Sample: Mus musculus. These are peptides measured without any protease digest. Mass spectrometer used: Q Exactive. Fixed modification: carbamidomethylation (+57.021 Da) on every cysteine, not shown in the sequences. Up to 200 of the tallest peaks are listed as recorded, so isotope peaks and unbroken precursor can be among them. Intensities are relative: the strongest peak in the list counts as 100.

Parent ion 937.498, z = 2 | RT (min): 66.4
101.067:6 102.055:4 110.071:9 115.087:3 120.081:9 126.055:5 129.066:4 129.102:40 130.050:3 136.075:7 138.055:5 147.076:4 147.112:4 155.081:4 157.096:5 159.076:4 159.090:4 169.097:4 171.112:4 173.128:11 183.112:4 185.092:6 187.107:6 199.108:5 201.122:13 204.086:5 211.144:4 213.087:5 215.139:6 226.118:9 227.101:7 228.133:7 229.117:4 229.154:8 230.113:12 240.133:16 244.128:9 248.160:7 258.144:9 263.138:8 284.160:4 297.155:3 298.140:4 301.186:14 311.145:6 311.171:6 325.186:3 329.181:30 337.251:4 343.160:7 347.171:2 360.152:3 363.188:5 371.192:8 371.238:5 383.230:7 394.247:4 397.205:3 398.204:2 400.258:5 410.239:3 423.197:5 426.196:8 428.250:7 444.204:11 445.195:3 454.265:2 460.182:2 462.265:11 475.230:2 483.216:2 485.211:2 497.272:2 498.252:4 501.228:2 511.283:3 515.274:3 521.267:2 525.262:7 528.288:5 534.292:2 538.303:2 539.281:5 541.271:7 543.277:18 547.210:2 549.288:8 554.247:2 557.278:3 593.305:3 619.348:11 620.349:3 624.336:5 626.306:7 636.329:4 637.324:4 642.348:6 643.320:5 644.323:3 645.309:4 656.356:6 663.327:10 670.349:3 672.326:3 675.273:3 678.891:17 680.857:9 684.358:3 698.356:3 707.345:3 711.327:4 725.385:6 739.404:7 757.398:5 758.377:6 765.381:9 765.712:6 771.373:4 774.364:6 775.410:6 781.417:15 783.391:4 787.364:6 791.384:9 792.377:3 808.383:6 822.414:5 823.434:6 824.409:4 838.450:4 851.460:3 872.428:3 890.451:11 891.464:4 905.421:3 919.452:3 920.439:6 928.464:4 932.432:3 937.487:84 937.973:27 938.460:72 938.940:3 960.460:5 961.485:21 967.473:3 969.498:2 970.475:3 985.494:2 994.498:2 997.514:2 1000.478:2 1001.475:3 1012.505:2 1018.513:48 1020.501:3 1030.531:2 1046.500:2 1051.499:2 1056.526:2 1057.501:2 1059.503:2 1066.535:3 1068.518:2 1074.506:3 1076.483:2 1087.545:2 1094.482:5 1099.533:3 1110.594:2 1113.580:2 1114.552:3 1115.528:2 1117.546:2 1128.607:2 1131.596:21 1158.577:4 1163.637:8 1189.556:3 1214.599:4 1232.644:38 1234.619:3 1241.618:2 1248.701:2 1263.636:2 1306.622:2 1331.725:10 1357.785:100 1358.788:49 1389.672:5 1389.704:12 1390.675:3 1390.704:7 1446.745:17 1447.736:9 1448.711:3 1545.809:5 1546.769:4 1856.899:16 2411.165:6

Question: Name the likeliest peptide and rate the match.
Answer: VTGAVDVTLGAVQNSVDKT [very strong, 99%]

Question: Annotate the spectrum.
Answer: y1-H2O+ (102.06) | a2+ (173.13) | b2-H2O+ (183.11) | b2+ (201.12) | int. GAV (228.13) | int. TGA (230.11) | b3-H2O+ (240.13) | y2+ (248.16) | b3+ (258.14) | a4+ (301.19) | b4-H2O+ (311.17) | b4+ (329.18) | int. GAVD (343.16) | y3+ (363.19) | b5-H2O+ (410.24) | b5+ (428.25) | b6-H2O+ (525.26) | b6+ (543.28) | y5+ (549.29) | b7-H2O+ (624.34) | b7+ (642.35) | y6-H2O+ (645.31) | y6+ (663.33) | b8-H2O+ (725.39) | y7-NH3+ (774.36) | y7+ (791.38) | y8+ (890.45) | y9+ (961.49) | y10-NH3+ (1001.48) | y10+ (1018.51) | y11-H2O+ (1113.58) | y11+ (1131.60) | y12+ (1232.64) | y13+ (1331.73) | y14+ (1446.75) | y14+ isotope (1447.74) | y15+ (1545.81)

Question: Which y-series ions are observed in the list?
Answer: y2, y3, y5, y6, y7, y8, y9, y10, y11, y12, y13, y14 and y15.